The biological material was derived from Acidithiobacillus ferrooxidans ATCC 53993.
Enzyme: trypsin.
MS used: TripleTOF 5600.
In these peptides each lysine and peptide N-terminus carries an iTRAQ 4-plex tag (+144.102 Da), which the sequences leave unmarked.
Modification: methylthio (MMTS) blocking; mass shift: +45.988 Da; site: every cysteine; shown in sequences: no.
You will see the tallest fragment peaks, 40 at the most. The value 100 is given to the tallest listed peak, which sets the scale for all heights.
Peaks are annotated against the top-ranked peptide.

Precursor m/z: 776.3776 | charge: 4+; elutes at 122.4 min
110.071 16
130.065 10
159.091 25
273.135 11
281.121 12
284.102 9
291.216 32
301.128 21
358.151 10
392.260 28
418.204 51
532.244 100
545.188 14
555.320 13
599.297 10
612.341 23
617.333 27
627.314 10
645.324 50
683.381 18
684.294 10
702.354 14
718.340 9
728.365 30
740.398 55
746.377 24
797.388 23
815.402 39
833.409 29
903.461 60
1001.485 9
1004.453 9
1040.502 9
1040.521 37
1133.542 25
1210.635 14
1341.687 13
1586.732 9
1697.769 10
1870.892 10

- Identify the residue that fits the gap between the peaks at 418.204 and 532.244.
  The spacing comes out at 114.040. That corresponds to asparagine (N), residue mass 114.043.

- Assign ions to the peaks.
  532.244,b4
903.461,y7
740.398,y6
418.204,b3
645.324,b5
815.402,b7-18
1040.521,y8
291.216,y1
728.365,b6-18
833.409,b7
392.260,y2
617.333,a5
159.091,W immonium
1133.542,b9
746.377,b6
612.341,y4
301.128,internal WN
683.381,y5
110.071,H immonium
1210.635,y10
555.320,y3
1341.687,y11
358.151,internal HYG
1697.769,y15-17
1870.892,y17
627.314,b5-18
1001.485,b8-18
1586.732,y14

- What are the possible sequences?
  GTDNLTSWNVGVQGGMMGIHYGAGYTK [99%]

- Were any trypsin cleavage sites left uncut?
  The peptide contains none.